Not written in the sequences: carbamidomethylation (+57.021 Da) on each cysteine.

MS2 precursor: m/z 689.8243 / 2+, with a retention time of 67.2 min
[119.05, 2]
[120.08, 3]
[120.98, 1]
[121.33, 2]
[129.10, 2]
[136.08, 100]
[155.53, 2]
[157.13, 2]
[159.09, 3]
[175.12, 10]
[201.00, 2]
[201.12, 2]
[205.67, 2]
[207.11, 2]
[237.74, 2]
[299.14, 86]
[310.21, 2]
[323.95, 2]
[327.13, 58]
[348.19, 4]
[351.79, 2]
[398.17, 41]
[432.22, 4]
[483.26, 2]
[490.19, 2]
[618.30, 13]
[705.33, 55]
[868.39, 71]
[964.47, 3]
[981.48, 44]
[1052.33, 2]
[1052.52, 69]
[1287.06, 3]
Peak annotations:
* 175.12 = y1
* 432.22 = y3
* 618.30 = y4
* 705.33 = y5
* 868.39 = y6
* 981.48 = y7
* 1052.52 = y8
* 327.13 = b2
* 398.17 = b3
* 299.14 = a2
* 348.19 = internal-YAL
* 136.08 = imm(Y)
* 159.09 = imm(W)
Proposed sequence: YYALYSWQER, probability 0.99
Formula: C66H87N15O18
Cleavages seen: 7 of 9
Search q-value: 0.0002
From protein: Dynein heavy chain at 62B (Dhc62B, Q7KVA7)
Protein positions: 417-426
Protein's organism: Drosophila melanogaster

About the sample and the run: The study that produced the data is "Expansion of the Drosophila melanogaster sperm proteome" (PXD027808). The sample under study is from Drosophila melanogaster. Sample details: strain: w1118; material: sperm from seminal vesicles; time: 7 days old; medium: cornmeal medium. The protein sample was treated with trypsin for digestion. The mass spectrometer used for acquisition was Q Exactive.